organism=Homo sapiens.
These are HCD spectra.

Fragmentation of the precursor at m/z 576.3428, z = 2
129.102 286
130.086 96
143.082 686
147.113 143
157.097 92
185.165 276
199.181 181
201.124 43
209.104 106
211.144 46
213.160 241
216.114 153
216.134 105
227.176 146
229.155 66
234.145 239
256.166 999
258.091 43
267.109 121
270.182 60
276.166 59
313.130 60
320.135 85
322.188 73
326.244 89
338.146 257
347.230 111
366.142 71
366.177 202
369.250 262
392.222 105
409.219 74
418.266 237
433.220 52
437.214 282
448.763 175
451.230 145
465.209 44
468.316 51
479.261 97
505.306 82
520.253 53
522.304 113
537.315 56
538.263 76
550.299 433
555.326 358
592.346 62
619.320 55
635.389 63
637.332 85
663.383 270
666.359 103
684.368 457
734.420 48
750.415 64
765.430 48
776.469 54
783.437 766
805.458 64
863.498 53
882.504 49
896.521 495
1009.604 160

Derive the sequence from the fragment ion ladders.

The neutral mass of the precursor (m/z 576.3428, 2+) is 1150.671 Da.

Start at 19.018 (water plus a proton) and follow the y series from the C-terminus:
y1 147.113: +128.095 = K
y2 234.145: +87.032 = S
y3 347.230: +113.085 = L/I
y4 418.266: +71.036 = A
y5 555.326: +137.060 = H
y6 684.368: +129.042 = E
y7 783.437: +99.069 = V
y8 896.521: +113.084 = L/I
y9 1009.604: +113.083 = L/I
Spacing between the final y ion and MH+: 142.07 = a gap consistent with A + A

b ladder, starting at 1.007 for a proton, read from the N-terminus:
b? 143.082: +142.075 = a gap consistent with A + A
b? 256.166: +113.084 = L/I
b? 369.250: +113.084 = L/I
b? 468.316: +99.066 = V
b? 734.420: +266.104 = perhaps E + H (order unknown)
b? 805.458: +71.038 = A
Difference between MH+ less water and the last b ion: 328.21 = an unread stretch

The steps fix [gap 142.075]LLVEHALSK, where a mass stands for residues that they leave open. L = Leu or Ile.

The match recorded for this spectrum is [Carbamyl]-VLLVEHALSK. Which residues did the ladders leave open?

The gap of 142.075 is [Carbamyl]-V, calculated 142.074.
The peptide's calculated mass is 1150.671 Da.

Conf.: near certain, 99%
Labelled peaks: y1-H2O at 129.102, y1-NH3 at 130.086, b1 at 143.082, y1 at 147.113, internal LV-CO at 185.165, internal LL-CO at 199.181, internal LS at 201.124, internal HA at 209.104, internal LV at 213.160, y2-H2O at 216.134, internal LL at 227.176, y2 at 234.145, b2 at 256.166, internal EH at 267.109, internal EHA-H2O at 320.135, internal HAL at 322.188, internal LLV at 326.244, internal EHA at 338.146, y3 at 347.230, internal VEH at 366.177, b3 at 369.250, y7++ at 392.222, internal HALS at 409.219, y4 at 418.266, internal VEHA at 437.214, y8++ at 448.763, internal EHAL at 451.230, b4 at 468.316, internal LVEH at 479.261, y9++ at 505.306, y5-H2O at 537.315, y5 at 555.326, y6-H2O at 666.359, y6 at 684.368, b6 at 734.420, y7-H2O at 765.430, y7 at 783.437, b7 at 805.458, y8 at 896.521, y9 at 1009.604